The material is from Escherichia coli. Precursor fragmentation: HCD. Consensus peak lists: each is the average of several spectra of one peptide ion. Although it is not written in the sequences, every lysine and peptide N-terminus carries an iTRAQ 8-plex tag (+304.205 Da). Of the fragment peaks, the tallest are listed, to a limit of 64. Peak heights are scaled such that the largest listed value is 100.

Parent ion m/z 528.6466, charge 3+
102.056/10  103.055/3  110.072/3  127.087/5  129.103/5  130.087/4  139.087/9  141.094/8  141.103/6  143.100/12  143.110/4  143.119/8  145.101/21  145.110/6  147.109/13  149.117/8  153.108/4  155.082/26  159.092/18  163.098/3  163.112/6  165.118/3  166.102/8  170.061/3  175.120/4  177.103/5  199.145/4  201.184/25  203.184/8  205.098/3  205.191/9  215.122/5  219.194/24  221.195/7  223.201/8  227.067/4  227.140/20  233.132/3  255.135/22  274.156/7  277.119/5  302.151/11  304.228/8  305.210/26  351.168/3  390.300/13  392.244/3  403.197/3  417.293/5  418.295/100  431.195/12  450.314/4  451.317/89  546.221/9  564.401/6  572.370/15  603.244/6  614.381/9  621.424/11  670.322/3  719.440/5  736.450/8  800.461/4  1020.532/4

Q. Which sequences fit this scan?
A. IPGFEDGIK (confidence 99%)

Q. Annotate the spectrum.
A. 451.317 = y1, 564.401 = y2, 621.424 = y3, 736.450 = y4, 418.295 = b1, 572.370 = b3, 719.440 = b4, 1020.532 = b7, 390.300 = a1, 302.151 = PGF internal, 431.195 = PGFE internal, 546.221 = PGFED internal, 603.244 = PGFEDG internal, 102.056 = immonium E, 305.210 = whole tag

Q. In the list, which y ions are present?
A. y1, y2, y3 and y4.

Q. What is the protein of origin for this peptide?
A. Trigger factor (tig, P0A850), residues 195 to 203.

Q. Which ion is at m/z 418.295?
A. m/z 418.295 is identified as b1, representing the first residue (I), charge 1+.